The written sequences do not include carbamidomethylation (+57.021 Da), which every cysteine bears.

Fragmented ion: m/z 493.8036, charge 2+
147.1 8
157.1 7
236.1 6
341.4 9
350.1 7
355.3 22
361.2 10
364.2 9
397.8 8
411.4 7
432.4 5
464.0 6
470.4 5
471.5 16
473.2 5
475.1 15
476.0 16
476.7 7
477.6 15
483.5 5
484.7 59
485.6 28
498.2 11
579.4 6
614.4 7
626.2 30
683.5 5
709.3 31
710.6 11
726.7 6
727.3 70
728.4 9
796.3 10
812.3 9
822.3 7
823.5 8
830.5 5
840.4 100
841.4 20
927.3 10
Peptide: RVIEQTIK
Confidence: 99%
Theoretical neutral mass: 985.5920 Da; Cleavages seen: 5 of 7; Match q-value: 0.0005; Protein match: Acetyl-coenzyme A carboxylase carboxyl transferase subunit beta (accD, A0A2T5IKG7); Residues: 235-242; Protein's organism: Trichococcus patagoniensis; Observed mass: 985.593 Da
What each peak is:
147.1	y1
236.1	y4-H2O 2+
361.2	y3
364.2	b6 2+
484.7	precursor-H2O 2+
498.2	b4
626.2	b5
709.3	b6-H2O
727.3	b6
728.4	b6 isotope
822.3	b7-H2O
830.5	y7
840.4	b7
841.4	b7 isotope

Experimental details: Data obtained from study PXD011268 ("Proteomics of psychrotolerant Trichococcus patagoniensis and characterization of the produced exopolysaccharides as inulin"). Sampled organism(s): Trichococcus patagoniensis. Cells lysed by French press; 40 µg protein run briefly on SDS gel, Coomassie stained, reduced and carbamidomethylated, cut into 4 slices, in-gel trypsin digestion; nanoLC–LTQ-Orbitrap XL MS/MS. Experimental condition: strain: DSM 18806T; material: cells; treatment: growth at 30 °C; extract: French press lysate, in-gel tryptic digest; fraction: gel slice c. The proteins had been digested by trypsin. Fragmentation = CID. Fragment masses are of low resolution, good to about 0.5 m/z.